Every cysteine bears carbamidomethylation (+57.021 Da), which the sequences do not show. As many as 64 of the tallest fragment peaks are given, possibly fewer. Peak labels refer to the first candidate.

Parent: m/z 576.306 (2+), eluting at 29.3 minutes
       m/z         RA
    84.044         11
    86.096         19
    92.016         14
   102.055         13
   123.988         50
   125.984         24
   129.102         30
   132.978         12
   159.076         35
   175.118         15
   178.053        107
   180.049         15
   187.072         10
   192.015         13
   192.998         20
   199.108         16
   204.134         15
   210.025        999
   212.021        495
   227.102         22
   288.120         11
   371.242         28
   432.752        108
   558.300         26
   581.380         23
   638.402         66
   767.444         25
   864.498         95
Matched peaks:
| m/z | ion |
|---|---|
| 432.752 | y_8++ |
| 864.498 | y_8 |
| 638.402 | y_6 |
| 159.076 | b_2 |
| 371.242 | y_3 |
| 767.444 | y_7 |
| 581.380 | y_5 |
| 86.096 | L/I immonium |
| 175.118 | y_1 |
| 102.055 | E immonium |
| 288.120 | b_3 |
| 84.044 | E-H2O immonium |
Sequence: TGEPEGPLPVR
ID confidence: high
Modified residues: none | Elemental formula: C50H82N14O17 | Matched intensity: 19% | Bonds covered: 7 of 10 | Protein match: Centrosomal protein of 170 kDa protein B (Cep170b, Q80U49) | Position in protein: 684-694 | Taxon: Mus musculus | Residues the ladder does not order: T1-G2, P7-L8, P9-V10

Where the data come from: The biological material was derived from Mus musculus. Conditions of this sample: material: keratinocytes; genotype: Cre-inducible TurboID-MAP3K1 transgenic. The protein sample was treated with trypsin for digestion. For these measurements the instrument was Orbitrap Eclipse and fragmentation was done by HCD.